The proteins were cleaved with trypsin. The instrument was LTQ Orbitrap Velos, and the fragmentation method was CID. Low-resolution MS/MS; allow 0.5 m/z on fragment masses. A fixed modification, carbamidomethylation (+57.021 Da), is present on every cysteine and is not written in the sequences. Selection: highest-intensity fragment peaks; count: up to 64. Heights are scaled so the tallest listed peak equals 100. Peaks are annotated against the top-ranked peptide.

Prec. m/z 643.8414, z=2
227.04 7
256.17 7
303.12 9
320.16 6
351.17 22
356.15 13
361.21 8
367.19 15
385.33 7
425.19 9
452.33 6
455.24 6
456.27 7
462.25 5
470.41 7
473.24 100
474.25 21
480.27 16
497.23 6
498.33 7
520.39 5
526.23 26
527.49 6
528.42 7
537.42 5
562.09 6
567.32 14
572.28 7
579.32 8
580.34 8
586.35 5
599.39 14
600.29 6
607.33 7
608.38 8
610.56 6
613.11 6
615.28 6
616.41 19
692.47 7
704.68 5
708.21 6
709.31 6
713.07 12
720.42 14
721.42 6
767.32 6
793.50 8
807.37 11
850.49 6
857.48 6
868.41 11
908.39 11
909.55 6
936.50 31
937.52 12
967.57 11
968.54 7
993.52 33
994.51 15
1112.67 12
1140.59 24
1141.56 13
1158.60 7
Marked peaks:
* 351.17 = y3 +GFK
* 480.27 = y4 +E
* 567.32 = y5 +S
* 767.32 = y7 +SL
* 868.41 = y8 +T
* 967.57 = y9 +V
* 320.16 = b2 +YR
* 520.39 = b4 +VT
* 607.33 = b5 +S
* 720.42 = b6 +L
* 807.37 = b7 +S
* 936.50 = b8 +E
* 993.52 = b9 +G
* 1140.59 = b10 +F
* 462.25 = y4-H2O
* 850.49 = y8-H2O
* 303.12 = b2-NH3
* 579.32 = a5
* 692.47 = a6
* 721.42 = b6+i
* 937.52 = b8+i
* 968.54 = y9+i
* 994.51 = b9+i
* 1141.56 = b10+i
Candidate peptides:
  YRVTSLSEGFK, 99%
Chemical formula: C58H91N15O18
Theoretical neutral mass: 1285.6667 Da
Error: +1.2 ppm
Explained intensity: 40%
Bond coverage: 9 of 10
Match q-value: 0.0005
Stretches of unproven order: Y1-R2